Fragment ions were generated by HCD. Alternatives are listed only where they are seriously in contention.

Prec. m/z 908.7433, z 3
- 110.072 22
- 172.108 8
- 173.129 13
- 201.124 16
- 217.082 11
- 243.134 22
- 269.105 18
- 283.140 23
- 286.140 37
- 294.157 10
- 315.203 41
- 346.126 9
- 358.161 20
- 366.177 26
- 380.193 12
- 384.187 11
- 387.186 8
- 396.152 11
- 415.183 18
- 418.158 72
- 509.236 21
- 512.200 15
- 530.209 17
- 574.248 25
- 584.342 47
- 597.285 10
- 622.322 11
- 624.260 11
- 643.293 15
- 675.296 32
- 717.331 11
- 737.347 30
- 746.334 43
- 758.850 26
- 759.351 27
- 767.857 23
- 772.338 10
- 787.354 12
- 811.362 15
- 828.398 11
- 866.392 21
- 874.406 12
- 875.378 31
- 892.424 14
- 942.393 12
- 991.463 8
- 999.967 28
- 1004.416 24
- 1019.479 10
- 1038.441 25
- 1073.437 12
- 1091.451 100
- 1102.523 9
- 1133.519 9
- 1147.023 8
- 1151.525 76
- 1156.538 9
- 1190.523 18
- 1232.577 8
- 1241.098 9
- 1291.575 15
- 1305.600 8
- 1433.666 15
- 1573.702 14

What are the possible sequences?
GDLEDLEEHLPGQTVSEEATGVHMM - very high

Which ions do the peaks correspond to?
H immonium (110.072); internal TV-CO (173.129); internal TV (201.124); internal SE (217.082); internal LE (243.134); internal HM (269.105); internal PGQ (283.140); b3 (286.140); internal GVH (294.157); internal SEE (346.126); internal DLE (358.161); internal EHL (380.193); internal PGQT (384.187); a4 (387.186); internal EEH (396.152); b4 (415.183); y3 (418.158); internal LEEH (509.236); b5-H2O (512.200); b5 (530.209); y5 (574.248); b6 (643.293); y6 (675.296); b13^2 (717.331); y7 (746.334); b14-H2O^2 (758.850); b14-H2O^2 isotope (759.351); b14^2 (767.857); b7 (772.338); y15^2 (787.354); y8 (875.378); y9 (1004.416); b9 (1038.441); y10-H2O (1073.437); y10 (1091.451); b10-H2O (1133.519); b10 (1151.525); y11 (1190.523); y12 (1291.575); b12 (1305.600); b13 (1433.666); y15 (1573.702)

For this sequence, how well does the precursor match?
Calculation gives m/z 908.7424, hence an error of +1.0 ppm.